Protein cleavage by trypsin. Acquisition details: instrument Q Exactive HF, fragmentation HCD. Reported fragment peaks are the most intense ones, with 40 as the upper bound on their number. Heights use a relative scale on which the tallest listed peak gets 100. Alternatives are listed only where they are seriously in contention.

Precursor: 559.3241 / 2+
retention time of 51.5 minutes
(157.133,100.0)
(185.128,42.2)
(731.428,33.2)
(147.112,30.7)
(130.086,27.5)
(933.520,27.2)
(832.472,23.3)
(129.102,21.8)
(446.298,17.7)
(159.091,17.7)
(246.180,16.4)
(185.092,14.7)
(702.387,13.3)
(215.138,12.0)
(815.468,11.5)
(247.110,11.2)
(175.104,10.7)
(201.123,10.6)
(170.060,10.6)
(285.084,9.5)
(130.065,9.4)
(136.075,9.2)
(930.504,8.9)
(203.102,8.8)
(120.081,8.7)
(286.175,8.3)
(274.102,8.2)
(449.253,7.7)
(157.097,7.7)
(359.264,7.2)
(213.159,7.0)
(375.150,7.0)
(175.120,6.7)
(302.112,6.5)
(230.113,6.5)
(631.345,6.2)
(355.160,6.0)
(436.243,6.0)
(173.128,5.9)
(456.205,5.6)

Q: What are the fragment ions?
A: 147.112 y(1), 246.180 y(2), 359.264 y(3), 446.298 y(4), 731.428 y(7), 832.472 y(8), 933.520 y(9), 185.128 b(2), 286.175 b(3), 129.102 y(1)-18, 130.086 y(1)-17, 157.133 a(2), 173.128 internal-IS-28, 185.092 internal-TT-18, 201.123 internal-IS, 203.102 internal-TT, 213.159 internal-LV, 215.138 internal-LT, 274.102 internal-TGD, 375.150 internal-TTGD

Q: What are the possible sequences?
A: ALTTGDISLVK
Chance of being right: 0.99
Other contenders: -

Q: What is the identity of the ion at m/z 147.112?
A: Ion: y(1). m/z: 147.112. Corresponds to the last residue (K), charge 1+.

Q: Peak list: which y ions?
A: y1, y2, y3, y4, y7, y8 and y9.